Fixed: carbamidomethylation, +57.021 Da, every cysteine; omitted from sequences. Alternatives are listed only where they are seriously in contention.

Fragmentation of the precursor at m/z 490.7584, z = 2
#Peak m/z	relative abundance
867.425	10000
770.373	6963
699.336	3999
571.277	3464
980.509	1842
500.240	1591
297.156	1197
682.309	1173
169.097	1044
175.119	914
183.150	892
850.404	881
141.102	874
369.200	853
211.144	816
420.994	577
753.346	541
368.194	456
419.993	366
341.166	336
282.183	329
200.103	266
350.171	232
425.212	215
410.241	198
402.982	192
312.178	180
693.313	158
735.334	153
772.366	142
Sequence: LPAQAMGHR
Confidence: 0.99
Mods: none
Chemical formula: C41H69N15O11S
Calculated mass: 979.5022 Da
Precursor error: +0.1 ppm
Intensity explained: 95%
Bonds covered: 8 of 8
Observed mass: 979.502 Da
Specificity: one end was not made by the enzyme
Stretches of unproven order: none
Peak annotations:
y1 +R	175.12
y2 +H	312.18
y3 +G	369.20
y4 +M	500.24
y5 +A	571.28
y6 +Q	699.34
y6++	350.17
y7 +A	770.37
y8 +P	867.43
b2 +LP	211.14
b3 +A	282.18
b4 +Q	410.24
y6-NH3	682.31
y7-NH3	753.35
y8-NH3	850.40
a2	183.15
parent	980.51
internal-PA-CO	141.10
internal-PA	169.10
internal-AQ	200.10
internal-PAQ	297.16
internal-PAQA	368.19

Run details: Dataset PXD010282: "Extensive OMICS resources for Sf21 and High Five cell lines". The study covers Spodoptera frugiperda and Trichoplusia ni. Digestion enzyme: trypsin. Where isotope peaks gave a fragment's charge, it was converted to its singly charged m/z.